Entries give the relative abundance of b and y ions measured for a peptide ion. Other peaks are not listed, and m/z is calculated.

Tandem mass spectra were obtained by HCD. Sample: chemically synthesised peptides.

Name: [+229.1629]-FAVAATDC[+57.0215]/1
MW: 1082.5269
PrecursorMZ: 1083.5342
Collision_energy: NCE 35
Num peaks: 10
179.048 4 y(1)
294.075 5 y(2)
377.239 51 b(1)
395.123 2 y(3)
448.276 100 b(2)
547.344 71 b(3)
618.381 55 b(4)
689.418 18 b(5)
790.466 4 b(6)
905.493 7 b(7)

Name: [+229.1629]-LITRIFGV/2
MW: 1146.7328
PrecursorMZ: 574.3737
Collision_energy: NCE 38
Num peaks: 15
118.086 14 y(1)
175.108 41 y(2)
322.176 29 y(3)
343.254 81 b(1)
357.247 100 b(4)++
413.789 14 b(5)++
435.260 3 y(4)
456.338 84 b(2)
487.323 24 b(6)++
515.834 21 b(7)++
557.386 23 b(3)
591.361 9 y(5)
692.409 21 y(6)
713.487 3 b(4)
805.493 66 y(7)

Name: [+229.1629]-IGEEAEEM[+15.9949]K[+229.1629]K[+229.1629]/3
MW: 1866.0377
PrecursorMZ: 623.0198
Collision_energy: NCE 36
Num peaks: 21
343.254 100 b(1)
367.270 40 y(2)++
376.276 58 y(1)
400.276 20 b(2)
440.788 27 y(3)++
505.309 33 y(4)++
529.318 53 b(3)
569.831 9 y(5)++
605.349 25 y(6)++
658.361 55 b(4)
669.871 15 y(7)++
729.398 27 b(5)
733.534 11 y(2)
734.392 7 y(8)++
746.392 18 b(9)++
762.903 71 y(9)++
858.441 53 b(6)
880.569 2 y(3)
987.483 42 b(7)
1009.612 2 y(4)
1134.519 2 b(8)

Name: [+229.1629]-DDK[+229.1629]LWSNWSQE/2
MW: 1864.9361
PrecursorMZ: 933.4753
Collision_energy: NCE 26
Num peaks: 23
276.119 16 y(2)
345.197 31 b(1)
363.151 14 y(3)
460.224 56 b(2)
549.230 8 y(4)
558.826 33 b(5)++
602.342 18 b(6)++
659.364 80 b(7)++
663.273 4 y(5)
750.305 5 y(6)
752.403 100 b(8)++
795.919 86 b(9)++
817.482 10 b(3)
859.949 97 b(10)++
930.566 15 b(4)
936.385 4 y(7)
1116.645 14 b(5)
1203.677 6 b(6)
1317.720 10 b(7)
1406.727 14 y(9)
1503.800 6 b(8)
1521.754 7 y(10)
1590.832 5 b(9)

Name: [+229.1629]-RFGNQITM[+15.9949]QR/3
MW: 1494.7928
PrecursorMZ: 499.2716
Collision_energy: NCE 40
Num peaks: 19
175.119 73 y(1)
193.639 15 b(1)++
267.173 1 b(2)++
276.134 1 y(4)++
295.684 5 b(3)++
303.178 23 y(2)
352.706 28 b(4)++
386.271 5 b(1)
416.735 100 b(5)++
473.277 38 b(6)++
523.801 42 b(7)++
533.340 1 b(2)
551.261 17 y(4)
590.361 11 b(3)
597.319 1 b(8)++
664.345 5 y(5)
704.404 21 b(4)
832.463 22 b(5)
945.547 4 b(6)

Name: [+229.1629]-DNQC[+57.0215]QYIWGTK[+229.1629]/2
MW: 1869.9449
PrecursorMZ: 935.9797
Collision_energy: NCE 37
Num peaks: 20
345.197 51 b(1)
376.276 56 y(1)
459.240 29 b(2)
477.323 28 y(2)
534.345 76 y(3)
587.299 31 b(3)
720.424 91 y(4)
747.329 34 b(4)
833.508 38 y(5)
875.388 77 b(5)
996.572 24 y(6)
1038.451 100 b(6)
1124.630 11 y(7)
1151.535 51 b(7)
1284.661 8 y(8)
1337.615 11 b(8)
1394.636 10 b(9)
1412.719 4 y(9)
1495.684 3 b(10)
1526.762 5 y(10)

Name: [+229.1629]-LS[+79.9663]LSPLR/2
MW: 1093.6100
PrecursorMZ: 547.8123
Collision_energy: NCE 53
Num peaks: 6
175.119 100 y(1)
288.203 4 y(2)
343.254 33 b(1)
385.256 19 y(3)
472.288 8 y(4)
510.253 1 b(2)

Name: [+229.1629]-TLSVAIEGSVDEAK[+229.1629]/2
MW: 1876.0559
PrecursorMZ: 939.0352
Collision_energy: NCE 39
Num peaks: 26
331.218 77 b(1)
376.276 62 y(1)
444.302 54 b(2)
447.313 60 y(2)
531.334 100 b(3)
576.355 73 y(3)
630.402 65 b(4)
691.382 30 y(4)
701.440 97 b(5)
790.451 10 y(5)
814.524 35 b(6)
877.483 10 y(6)
934.504 40 y(7)
943.566 25 b(7)
1000.588 8 b(8)
1063.547 27 y(8)
1087.620 8 b(9)
1176.631 19 y(9)
1186.688 2 b(10)
1247.668 27 y(10)
1301.715 12 b(11)
1346.736 7 y(11)
1430.758 5 b(12)
1433.769 11 y(12)
1501.795 2 b(13)
1546.853 4 y(13)

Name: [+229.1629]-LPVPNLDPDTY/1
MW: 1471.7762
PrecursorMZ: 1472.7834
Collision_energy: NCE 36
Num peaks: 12
182.081 1 y(1)
283.129 5 y(2)
343.254 100 b(1)
440.307 51 b(2)
495.209 18 y(4)
539.375 61 b(3)
610.235 3 y(5)
750.471 15 b(5)
863.555 3 b(6)
934.415 5 y(8)
978.582 18 b(7)
1190.662 2 b(9)

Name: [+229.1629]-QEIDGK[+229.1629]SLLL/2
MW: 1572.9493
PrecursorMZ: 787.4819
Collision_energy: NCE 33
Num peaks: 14
358.229 17 b(1)
487.271 20 b(2)
544.350 2 y(8)++
565.335 14 b(6)++
600.355 10 b(3)
608.851 21 b(7)++
665.393 64 b(8)++
715.382 54 b(4)
721.935 100 b(9)++
802.560 2 y(5)
859.581 42 y(6)
974.608 9 y(7)
1087.692 8 y(8)
1216.735 10 y(9)

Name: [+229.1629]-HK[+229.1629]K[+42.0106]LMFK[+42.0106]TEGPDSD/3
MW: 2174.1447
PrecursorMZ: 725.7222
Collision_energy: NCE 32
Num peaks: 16
134.045 17 y(1)
221.077 75 y(2)
367.229 17 b(1)
433.157 88 y(4)
447.800 10 b(3)++
490.178 100 y(5)
504.342 15 b(4)++
569.862 44 b(5)++
619.221 9 y(6)
643.396 36 b(6)++
720.268 13 y(7)
728.449 100 b(7)++
778.973 51 b(8)++
843.494 97 b(9)++
872.005 83 b(10)++
978.045 21 b(12)++

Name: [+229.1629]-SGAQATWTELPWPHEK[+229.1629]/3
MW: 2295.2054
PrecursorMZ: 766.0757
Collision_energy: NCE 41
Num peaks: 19
317.202 12 b(1)
321.692 47 y(3)++
370.219 17 y(4)++
374.224 9 b(2)
376.276 100 y(1)
445.261 29 b(3)
505.318 82 y(2)
568.327 2 y(7)++
573.319 57 b(4)
642.377 42 y(3)
644.357 62 b(5)
739.430 96 y(4)
745.404 68 b(6)
925.509 7 y(5)
931.484 14 b(7)
1022.562 11 y(6)
1032.531 13 b(8)
1161.574 18 b(9)
1274.658 4 b(10)

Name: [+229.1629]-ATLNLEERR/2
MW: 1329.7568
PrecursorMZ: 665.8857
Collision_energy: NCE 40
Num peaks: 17
175.119 100 y(1)
301.207 19 b(1)
331.220 9 y(2)
402.255 20 b(2)
460.263 6 y(3)
515.339 14 b(3)
578.830 10 b(8)++
589.305 1 y(4)
629.382 39 b(4)
702.389 1 y(5)
742.466 18 b(5)
816.432 2 y(6)
871.509 23 b(6)
929.516 2 y(7)
1000.551 19 b(7)
1030.564 2 y(8)
1156.652 18 b(8)

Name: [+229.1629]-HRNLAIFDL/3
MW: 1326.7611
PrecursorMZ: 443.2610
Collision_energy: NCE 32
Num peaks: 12
132.102 33 y(1)
247.129 13 y(2)
262.169 1 b(2)++
319.190 4 b(3)++
367.229 16 b(1)
375.732 9 b(4)++
411.251 68 b(5)++
467.793 67 b(6)++
541.327 23 b(7)++
598.841 100 b(8)++
821.494 9 b(5)
934.578 5 b(6)